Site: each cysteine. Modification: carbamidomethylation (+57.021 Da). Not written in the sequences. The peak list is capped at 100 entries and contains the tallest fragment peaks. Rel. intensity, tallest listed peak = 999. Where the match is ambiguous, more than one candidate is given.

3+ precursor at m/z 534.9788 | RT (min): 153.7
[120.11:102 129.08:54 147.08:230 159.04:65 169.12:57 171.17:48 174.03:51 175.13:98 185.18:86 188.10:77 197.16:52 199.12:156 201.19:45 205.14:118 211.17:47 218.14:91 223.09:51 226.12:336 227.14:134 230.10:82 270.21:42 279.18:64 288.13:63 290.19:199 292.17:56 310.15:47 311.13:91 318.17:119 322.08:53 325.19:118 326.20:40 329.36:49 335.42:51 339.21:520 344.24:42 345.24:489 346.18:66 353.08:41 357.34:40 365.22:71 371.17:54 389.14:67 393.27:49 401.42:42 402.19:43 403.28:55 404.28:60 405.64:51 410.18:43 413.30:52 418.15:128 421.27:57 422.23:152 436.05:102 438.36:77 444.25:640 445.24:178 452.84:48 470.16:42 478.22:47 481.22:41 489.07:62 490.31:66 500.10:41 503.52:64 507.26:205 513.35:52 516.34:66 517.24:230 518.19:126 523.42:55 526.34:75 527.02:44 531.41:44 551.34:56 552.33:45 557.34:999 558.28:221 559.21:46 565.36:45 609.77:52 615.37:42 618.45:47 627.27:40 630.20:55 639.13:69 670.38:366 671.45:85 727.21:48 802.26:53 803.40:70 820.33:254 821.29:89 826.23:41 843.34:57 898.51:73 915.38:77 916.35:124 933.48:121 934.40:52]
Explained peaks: 175.13 (y1), 288.13 (y2), 345.24 (y3), 444.25 (y4), 557.34 (y5), 670.38 (y6), 898.51 (y8), 290.19 (b2), 403.28 (b3), 517.24 (b4), 820.33 (b7), 933.48 (b8), 445.24 (y4 M+1), 558.28 (y5 M+1), 671.45 (y6 M+1), 821.29 (b7 M+1), 934.40 (b8 M+1)
Match: VW[+3.9949]INTSDIILVGLR
Certainty: 90%
Precursor error: +0.3 ppm
Intensity explained: 40%
Bonds covered: 11 of 13
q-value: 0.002
Precursor neutral mass: 1601.915 Da
Residues the ladder does not order: V1-W2, T5-S6

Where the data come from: The sample material stems from Mus musculus. Digestion was done with trypsin. Fragment ions were generated by HCD. MS2 resolution: low (0.5 m/z tolerance).